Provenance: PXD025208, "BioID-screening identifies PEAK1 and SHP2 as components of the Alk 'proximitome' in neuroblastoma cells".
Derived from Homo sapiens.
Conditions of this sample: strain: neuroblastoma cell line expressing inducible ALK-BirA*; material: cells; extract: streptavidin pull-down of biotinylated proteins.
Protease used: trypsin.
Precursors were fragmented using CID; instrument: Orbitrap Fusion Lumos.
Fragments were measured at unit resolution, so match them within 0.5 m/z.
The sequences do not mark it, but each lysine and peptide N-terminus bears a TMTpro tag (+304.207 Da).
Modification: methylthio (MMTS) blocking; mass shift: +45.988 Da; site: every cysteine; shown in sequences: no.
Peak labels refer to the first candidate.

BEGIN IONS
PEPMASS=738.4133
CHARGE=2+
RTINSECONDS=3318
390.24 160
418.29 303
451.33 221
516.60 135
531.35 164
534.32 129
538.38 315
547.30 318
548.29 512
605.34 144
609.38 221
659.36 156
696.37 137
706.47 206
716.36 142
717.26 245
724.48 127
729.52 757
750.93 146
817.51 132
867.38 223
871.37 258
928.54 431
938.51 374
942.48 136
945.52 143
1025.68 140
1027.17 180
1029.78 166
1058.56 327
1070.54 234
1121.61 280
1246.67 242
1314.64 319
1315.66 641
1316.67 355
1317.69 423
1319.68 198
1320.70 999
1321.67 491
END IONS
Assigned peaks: y_1 = 451.33, y_2 = 538.38, y_3 = 609.38, y_5 = 871.37, y_6 = 942.48, y_7 = 1070.54, b_2 = 534.32, b_3 = 605.34, b_5 = 867.38, b_6 = 938.51, precursor-H2O++ = 729.52
Top hit: TQACLASK
Assignment confidence: near certain, 99%
Modifications: only the fixed ones
Error: -0.8 ppm
Matched intensity: 27%
Species: Homo sapiens
Neutral mass: 1474.812 Da